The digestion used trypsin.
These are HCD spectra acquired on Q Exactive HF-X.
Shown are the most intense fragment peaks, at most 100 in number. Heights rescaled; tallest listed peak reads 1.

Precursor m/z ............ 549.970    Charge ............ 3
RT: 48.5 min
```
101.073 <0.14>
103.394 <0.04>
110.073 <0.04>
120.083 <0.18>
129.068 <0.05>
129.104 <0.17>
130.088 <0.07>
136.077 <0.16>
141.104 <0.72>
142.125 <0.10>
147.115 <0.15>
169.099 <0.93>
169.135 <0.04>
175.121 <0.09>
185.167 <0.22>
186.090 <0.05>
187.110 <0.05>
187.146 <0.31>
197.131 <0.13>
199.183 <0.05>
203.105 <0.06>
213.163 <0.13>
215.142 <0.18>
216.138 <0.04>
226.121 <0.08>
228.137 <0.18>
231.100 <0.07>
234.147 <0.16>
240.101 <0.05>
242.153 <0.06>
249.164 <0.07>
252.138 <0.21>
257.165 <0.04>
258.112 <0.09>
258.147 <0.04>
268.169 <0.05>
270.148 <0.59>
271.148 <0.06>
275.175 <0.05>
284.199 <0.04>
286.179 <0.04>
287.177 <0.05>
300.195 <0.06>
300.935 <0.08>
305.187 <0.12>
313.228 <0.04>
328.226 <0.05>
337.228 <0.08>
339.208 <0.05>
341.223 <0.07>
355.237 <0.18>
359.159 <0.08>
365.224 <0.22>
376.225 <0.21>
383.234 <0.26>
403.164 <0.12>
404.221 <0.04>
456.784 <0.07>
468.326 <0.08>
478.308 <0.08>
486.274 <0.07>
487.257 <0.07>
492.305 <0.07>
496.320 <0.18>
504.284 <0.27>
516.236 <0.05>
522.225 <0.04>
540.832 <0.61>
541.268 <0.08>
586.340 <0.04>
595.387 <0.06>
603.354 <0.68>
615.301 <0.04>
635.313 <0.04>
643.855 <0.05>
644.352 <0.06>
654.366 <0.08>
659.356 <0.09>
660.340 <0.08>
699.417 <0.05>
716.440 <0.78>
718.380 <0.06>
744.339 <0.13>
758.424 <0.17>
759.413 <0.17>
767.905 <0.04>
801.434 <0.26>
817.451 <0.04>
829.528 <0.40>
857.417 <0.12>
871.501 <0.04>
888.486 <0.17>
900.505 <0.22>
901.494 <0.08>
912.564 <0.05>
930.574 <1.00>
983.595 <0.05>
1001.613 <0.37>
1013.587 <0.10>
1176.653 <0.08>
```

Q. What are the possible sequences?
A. ITEQYLVFIHEQK [0.99]

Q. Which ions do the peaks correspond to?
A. 101.073: immonium Q | 110.073: immonium H | 120.083: immonium F | 129.104: y1-H2O | 130.088: y1-NH3 | 136.077: immonium Y | 147.115: y1 | 187.146: a2 | 197.131: b2-H2O | 215.142: b2 | 257.165: y2-H2O | 258.147: y2-NH3 | 275.175: y2 | 404.221: y3 | 635.313: b5 | 643.855: y10-H2O++ | 644.352: y10-NH3++ | 654.366: y5 | 767.905: y12++ | 801.434: y6 | 900.505: y7 | 1013.587: y8 | 1176.653: y9